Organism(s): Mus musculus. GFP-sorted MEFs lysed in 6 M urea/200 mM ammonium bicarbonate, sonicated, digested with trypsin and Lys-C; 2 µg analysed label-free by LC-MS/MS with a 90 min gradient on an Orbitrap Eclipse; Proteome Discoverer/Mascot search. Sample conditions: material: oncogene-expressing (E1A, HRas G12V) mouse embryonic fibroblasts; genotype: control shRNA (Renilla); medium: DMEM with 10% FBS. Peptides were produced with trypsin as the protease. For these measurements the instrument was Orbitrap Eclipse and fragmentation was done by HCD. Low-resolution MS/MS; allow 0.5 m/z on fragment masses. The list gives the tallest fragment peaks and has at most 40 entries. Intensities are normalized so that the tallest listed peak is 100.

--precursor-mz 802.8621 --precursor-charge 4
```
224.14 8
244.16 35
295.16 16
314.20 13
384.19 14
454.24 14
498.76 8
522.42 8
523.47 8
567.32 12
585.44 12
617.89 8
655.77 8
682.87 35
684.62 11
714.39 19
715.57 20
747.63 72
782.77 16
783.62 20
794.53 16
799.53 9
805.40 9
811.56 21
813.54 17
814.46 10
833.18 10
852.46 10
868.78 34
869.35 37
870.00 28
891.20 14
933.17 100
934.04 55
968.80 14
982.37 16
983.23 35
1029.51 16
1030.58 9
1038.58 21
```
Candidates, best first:
* RTREEEEDSTMEAGDQVSEDTVEMPLPK (prob. 0.99)
Molecular formula: C129H210N36O55S2
Monoisotopic mass: 3207.4184 Da
Precursor error: +0.3 ppm
Explained intensity: 56%
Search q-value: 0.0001
Protein: Nucleoprotein TPR (Tpr, F6ZDS4)
Location: 1900-1927
Species: Mus musculus
Precursor neutral mass: 3207.419 Da
Order taken from the database: R1-D8, S9-M11, D20-T21, P25-L26, P27-K28
Peak labels:
```
224.14 8 [none]
244.16 35 [y2]
295.16 16 [none]
314.20 13 [none]
384.19 14 [none]
454.24 14 [y4]
498.76 8 [none]
522.42 8 [none]
523.47 8 [b8++]
567.32 12 [none]
585.44 12 [y5]
617.89 8 [none]
655.77 8 [none]
682.87 35 [b11++]
684.62 11 [b18+++]
714.39 19 [y6]
715.57 20 [none]
747.63 72 [b12++]
782.77 16 [b13++]
783.62 20 [none]
794.53 16 [y14++]
799.53 9 [b21+++]
805.40 9 [none]
811.56 21 [b14++]
813.54 17 [y7]
814.46 10 [y7 isotope]
833.18 10 [none]
852.46 10 [none]
868.78 34 [none]
869.35 37 [b15++]
870.00 28 [none]
891.20 14 [none]
933.17 100 [b16++]
934.04 55 [none]
968.80 14 [none]
982.37 16 [b17++]
983.23 35 [none]
1029.51 16 [y9]
1030.58 9 [y9 isotope]
1038.58 21 [none]
```